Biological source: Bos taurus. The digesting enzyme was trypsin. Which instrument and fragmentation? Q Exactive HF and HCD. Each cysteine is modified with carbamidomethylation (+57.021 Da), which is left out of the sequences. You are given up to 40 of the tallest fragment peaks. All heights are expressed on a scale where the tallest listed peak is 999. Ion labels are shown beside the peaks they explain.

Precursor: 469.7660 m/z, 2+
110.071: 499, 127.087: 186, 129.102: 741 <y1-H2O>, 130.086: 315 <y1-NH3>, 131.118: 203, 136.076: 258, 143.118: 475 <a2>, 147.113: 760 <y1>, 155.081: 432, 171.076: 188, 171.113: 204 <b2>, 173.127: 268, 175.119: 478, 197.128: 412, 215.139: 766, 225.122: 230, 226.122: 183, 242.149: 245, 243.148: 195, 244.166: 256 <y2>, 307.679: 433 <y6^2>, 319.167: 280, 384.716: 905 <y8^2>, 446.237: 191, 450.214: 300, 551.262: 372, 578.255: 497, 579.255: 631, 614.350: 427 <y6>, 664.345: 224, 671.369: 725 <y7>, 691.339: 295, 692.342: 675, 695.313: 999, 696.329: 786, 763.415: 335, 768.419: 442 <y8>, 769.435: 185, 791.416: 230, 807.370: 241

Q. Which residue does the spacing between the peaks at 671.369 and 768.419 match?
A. They sit 97.050 apart, and that matches proline (P) (residue mass 97.053).

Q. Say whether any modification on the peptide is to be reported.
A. No, none.

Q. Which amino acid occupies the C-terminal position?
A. That is lysine (K).

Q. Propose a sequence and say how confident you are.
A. AVPGPATTPK - confident, 99%